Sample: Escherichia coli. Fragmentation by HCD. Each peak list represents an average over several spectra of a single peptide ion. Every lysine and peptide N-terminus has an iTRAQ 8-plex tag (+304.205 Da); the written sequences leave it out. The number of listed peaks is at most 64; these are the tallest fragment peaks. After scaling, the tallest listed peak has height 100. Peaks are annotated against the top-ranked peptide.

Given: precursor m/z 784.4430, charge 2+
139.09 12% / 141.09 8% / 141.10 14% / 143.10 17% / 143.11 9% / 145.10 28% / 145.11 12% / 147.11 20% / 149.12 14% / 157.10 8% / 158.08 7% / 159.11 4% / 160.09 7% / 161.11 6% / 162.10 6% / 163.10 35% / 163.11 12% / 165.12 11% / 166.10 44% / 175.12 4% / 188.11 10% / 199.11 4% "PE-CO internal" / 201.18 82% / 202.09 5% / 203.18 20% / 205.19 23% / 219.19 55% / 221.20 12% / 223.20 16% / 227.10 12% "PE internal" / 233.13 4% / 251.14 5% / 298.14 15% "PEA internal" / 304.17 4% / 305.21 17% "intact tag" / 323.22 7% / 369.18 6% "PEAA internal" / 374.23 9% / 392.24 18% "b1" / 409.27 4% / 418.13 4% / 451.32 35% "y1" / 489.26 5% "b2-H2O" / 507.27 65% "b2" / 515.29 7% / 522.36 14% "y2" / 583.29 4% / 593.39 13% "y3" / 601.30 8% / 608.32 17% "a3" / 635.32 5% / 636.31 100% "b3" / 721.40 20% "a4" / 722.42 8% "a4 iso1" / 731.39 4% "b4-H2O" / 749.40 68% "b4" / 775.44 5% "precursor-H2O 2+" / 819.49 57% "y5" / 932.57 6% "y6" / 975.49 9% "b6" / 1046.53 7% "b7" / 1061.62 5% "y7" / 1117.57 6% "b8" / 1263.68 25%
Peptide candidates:
- SDEIPEAAK (99%)
Molecular formula: C54[13C]14H114N16[15N]2O23
Matched intensity: 47%
Cleavages seen: 7 of 8
Order not shown by the fragments: P5-E6